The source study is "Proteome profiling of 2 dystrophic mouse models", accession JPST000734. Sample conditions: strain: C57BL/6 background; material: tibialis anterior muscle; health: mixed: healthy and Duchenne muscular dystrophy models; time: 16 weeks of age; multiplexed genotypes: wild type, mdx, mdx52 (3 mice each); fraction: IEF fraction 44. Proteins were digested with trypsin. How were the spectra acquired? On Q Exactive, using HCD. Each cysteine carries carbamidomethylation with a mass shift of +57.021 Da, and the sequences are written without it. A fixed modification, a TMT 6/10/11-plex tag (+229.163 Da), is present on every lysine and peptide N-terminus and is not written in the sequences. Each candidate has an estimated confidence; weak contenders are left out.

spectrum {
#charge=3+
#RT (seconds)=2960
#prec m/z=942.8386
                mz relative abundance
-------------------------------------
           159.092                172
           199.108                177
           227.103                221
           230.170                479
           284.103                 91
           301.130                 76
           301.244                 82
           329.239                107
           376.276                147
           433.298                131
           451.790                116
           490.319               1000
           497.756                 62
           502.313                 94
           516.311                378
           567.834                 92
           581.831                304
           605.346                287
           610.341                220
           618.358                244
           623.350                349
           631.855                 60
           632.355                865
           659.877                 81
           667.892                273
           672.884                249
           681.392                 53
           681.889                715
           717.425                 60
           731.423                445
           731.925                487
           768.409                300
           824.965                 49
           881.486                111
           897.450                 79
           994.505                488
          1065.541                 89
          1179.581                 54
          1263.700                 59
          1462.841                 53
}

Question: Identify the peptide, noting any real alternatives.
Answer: VSKEEMTVVWNAPEYDGGK (0.99)

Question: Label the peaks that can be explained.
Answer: y1 at 376.28, y2 at 433.30, y3 at 490.32, y4 at 605.35, y5 at 768.41, y6 at 897.45, y7 at 994.51, y7²⁺ at 497.76, y8 at 1065.54, y9 at 1179.58, b1 at 329.24, b4²⁺ at 451.79, b5²⁺ at 516.31, b6²⁺ at 581.83, b7 at 1263.70, b7²⁺ at 632.36, b8²⁺ at 681.89, b9²⁺ at 731.42, b11²⁺ at 881.49, b7-H2O²⁺ at 623.35, b8-H2O²⁺ at 672.88, a1 at 301.24, internal PE-CO at 199.11, internal PE at 227.10, internal WN at 301.13, imm. W at 159.09, cleaved tag at 230.17, b9²⁺ iso1 at 731.93

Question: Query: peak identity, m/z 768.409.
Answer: The ion y5 gives the peak at m/z 768.409; it corresponds to the last 5 residues (YDGGK), charge 1+.

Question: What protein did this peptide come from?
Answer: Titin (Ttn, A2ASS6), residues 20196 to 20214.

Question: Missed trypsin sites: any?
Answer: After K3; 1 in total.